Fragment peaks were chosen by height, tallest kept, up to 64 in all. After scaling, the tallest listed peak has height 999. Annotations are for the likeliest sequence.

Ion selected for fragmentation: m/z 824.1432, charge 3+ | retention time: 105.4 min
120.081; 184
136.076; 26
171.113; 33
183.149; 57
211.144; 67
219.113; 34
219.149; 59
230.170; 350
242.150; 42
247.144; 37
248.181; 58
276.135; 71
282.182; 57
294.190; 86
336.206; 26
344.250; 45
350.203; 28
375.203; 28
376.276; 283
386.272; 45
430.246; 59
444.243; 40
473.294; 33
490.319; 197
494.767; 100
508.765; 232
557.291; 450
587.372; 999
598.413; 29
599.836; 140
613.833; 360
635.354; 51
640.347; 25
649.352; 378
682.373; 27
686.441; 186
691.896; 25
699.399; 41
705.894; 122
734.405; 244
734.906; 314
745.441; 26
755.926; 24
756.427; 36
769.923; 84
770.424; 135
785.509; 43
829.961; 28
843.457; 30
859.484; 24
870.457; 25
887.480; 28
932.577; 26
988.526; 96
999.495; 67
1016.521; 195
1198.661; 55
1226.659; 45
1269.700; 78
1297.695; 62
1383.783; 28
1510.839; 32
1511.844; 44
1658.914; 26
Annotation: 120.08 [imm. F]; 171.11 [int. LG]; 183.15 [int. PL-CO]; 211.14 [int. PL]; 219.11 [int. AF]; 219.15 [int. FV-CO]; 230.17 [whole tag]; 242.15 [int. ALG]; 247.14 [int. FV]; 276.14 [int. GAF]; 282.18 [int. PLA]; 294.19 [y3^2+]; 350.20 [b4^2+]; 375.20 [int. GAFV]; 376.28 [y1]; 386.27 [b1]; 444.24 [b6^2+]; 490.32 [y2]; 508.77 [b7^2+]; 557.29 [b8^2+]; 587.37 [y3]; 613.83 [b9^2+]; 640.35 [b10-H2O^2+]; 649.35 [b10^2+]; 682.37 [b4-NH3]; 686.44 [y4]; 699.40 [b4]; 705.89 [b11^2+]; 734.41 [b12^2+]; 734.91 [b12^2+ isotope]; 769.92 [b13^2+]; 770.42 [b13^2+ isotope]; 785.51 [y5]; 843.46 [b14^2+]; 859.48 [a6]; 870.46 [b6-NH3]; 887.48 [b6]; 932.58 [y6]; 988.53 [a7]; 999.50 [b7-NH3]; 1016.52 [b7]; 1198.66 [a9]; 1226.66 [b9]; 1269.70 [a10]; 1297.70 [b10]
Peptide call: [TMT6plex]-RSPESTEPLALGAFVVPNK[TMT6plex]
Estimated probability: 99%
Also possible: none
Elemental formula: C106[13C]8H186N26[15N]2O32
Calculated mass: 2469.3997 Da
Error: +3.3 ppm
Backbone bonds with an ion: 15 of 18
From protein: Nuclease EXOG, mitochondrial (Exog, Q8C163)
Residues: 236-254

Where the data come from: Organism(s): Mus musculus. Sample details: material: spinal cord, Triton X-100 insoluble fraction; extract: 0.5% Triton X-100 insoluble fraction. Cleaved with trypsin. MS/MS acquired on Orbitrap Fusion Lumos.